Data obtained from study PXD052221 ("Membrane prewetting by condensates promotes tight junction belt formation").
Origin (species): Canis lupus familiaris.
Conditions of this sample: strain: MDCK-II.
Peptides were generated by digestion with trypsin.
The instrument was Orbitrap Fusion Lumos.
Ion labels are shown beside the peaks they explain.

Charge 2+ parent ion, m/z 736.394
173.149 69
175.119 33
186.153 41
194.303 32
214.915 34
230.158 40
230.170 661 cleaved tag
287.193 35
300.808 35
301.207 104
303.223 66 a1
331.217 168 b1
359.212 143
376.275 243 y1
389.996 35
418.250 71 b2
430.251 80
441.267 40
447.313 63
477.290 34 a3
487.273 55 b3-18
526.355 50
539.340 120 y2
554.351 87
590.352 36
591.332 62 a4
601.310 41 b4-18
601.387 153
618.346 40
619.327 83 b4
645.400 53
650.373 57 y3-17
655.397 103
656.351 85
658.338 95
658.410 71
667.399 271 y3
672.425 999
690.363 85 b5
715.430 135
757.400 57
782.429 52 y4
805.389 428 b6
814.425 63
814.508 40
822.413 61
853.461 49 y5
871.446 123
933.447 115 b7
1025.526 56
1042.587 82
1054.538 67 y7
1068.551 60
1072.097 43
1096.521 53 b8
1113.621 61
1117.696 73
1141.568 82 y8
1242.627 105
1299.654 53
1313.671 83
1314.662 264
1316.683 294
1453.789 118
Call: (tmt)-TSSNADQYK(tmt) (99%)
Formula: C57[13C]8H104N14[15N]2O22 | Share of listed intensity explained: 40% | Backbone bonds with an ion: 7 of 8 | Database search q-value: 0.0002 | Observed mass: 1470.773 Da | Residues whose order the peaks leave open: S3-N4